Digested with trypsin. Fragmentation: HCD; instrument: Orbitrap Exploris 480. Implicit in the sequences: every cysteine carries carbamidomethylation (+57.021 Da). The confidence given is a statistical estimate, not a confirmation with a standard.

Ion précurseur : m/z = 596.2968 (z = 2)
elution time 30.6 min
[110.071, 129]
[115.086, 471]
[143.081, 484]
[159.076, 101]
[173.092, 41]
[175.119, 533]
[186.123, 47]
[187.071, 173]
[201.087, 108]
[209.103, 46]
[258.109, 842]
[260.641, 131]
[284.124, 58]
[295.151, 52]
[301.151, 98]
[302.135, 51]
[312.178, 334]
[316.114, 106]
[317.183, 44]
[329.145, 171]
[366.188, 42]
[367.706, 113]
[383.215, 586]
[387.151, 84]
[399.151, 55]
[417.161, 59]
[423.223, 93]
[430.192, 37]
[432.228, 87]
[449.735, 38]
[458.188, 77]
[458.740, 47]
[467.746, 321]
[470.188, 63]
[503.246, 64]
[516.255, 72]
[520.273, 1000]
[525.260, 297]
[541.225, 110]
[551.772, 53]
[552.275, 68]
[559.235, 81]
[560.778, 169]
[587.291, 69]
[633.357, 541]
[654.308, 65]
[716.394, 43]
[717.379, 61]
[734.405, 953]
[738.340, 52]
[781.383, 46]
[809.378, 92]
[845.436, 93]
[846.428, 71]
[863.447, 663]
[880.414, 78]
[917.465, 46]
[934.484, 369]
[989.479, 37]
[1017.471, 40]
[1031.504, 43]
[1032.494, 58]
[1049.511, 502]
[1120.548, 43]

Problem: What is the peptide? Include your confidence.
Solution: AADAETLHAHR, 99%

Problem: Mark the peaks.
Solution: 175.119 (y1 +R); 312.178 (y2 +H); 383.215 (y3 +A); 520.273 (y4 +H); 633.357 (y5 +L); 317.183 (y5(2+)); 734.405 (y6 +T); 367.706 (y6(2+)); 863.447 (y7 +E); 432.228 (y7(2+)); 934.484 (y8 +A); 467.746 (y8(2+)); 1049.511 (y9 +D); 525.260 (y9(2+)); 1120.548 (y10 +A); 560.778 (y10(2+)); 143.081 (b2 +AA); 258.109 (b3 +D); 329.145 (b4 +A); 458.188 (b5 +E); 559.235 (b6 +T); 809.378 (b8 +LH); 880.414 (b9 +A); 1017.471 (b10 +H); 295.151 (y2-17); 366.188 (y3-17); 503.246 (y4-17); 716.394 (y6-18); 717.379 (y6-17); 845.436 (y7-18); 846.428 (y7-17); 423.223 (y7-18(2+)); 917.465 (y8-17); 458.740 (y8-18(2+)); 1031.504 (y9-18); 1032.494 (y9-17); 516.255 (y9-18(2+)); 551.772 (y10-18(2+)); 541.225 (b6-18); 654.308 (b7-18); 115.086 (a2); 301.151 (a4); 430.192 (a5); 781.383 (a8); 989.479 (a10); 587.291 (precursor-18(2+)); 159.076 (internal AD-28); 173.092 (internal AE-28); 187.071 (internal AD); 201.087 (internal AE); 209.103 (internal HA); 284.124 (internal AET-18); 302.135 (internal AET); 316.114 (internal DAE); 387.151 (internal ADAE); 417.161 (internal DAET); 110.071 (immonium H); 552.275 (y10-18(2+)+i)

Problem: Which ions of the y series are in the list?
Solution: y1, y2, y3, y4, y5, y6, y7, y8, y9 and y10.

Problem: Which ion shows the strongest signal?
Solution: The signal at m/z 520.273 corresponds to y4, namely the last 4 residues (HAHR), charge 1+.